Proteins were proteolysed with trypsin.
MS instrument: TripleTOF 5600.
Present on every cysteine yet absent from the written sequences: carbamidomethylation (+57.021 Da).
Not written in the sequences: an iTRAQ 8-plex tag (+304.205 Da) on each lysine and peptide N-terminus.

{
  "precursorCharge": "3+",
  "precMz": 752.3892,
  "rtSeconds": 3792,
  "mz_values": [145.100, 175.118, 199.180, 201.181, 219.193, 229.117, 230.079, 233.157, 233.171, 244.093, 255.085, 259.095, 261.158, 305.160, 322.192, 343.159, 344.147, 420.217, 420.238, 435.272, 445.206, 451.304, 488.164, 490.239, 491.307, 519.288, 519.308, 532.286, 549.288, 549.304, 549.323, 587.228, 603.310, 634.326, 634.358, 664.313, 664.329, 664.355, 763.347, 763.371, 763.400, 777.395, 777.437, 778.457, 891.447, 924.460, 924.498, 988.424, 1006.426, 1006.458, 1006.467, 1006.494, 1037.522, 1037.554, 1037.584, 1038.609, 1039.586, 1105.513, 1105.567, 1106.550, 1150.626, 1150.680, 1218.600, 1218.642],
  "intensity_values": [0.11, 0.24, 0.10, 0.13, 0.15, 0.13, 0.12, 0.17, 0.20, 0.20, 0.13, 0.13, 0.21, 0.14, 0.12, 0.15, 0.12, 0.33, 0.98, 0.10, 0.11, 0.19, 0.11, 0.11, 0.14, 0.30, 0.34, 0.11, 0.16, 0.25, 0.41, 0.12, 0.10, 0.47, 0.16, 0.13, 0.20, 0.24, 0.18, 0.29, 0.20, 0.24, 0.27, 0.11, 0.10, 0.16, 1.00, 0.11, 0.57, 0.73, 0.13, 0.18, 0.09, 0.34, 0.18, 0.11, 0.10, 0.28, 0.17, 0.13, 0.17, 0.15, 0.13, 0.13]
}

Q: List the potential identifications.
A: DVN(deam)EQDVLLFIDNIFR (prob. 0.99)

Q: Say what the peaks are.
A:
  175.118 y1
  229.117 internal ID
  230.079 internal DN
  244.093 internal QD
  261.158 internal LF
  305.160 y2-NH3
  322.192 y2
  343.159 internal QDV
  344.147 internal VN(deam)E
  420.238 b1
  435.272 y3
  488.164 internal N(deam)EQD
  491.307 a2
  519.288 y8(2+)
  519.308 b2
  532.286 y4-NH3
  549.323 y4
  634.326 b3
  664.329 y5
  763.371 b4
  777.437 y6
  891.447 b5
  924.498 y7
  1006.467 b6
  1037.584 y8
  1105.513 b7
  1150.680 y9
  1218.600 b8

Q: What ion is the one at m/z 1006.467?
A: The signal at m/z 1006.467 is annotated b6: the first 6 residues (DVNEQD), charge 1+.

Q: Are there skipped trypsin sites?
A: It has none.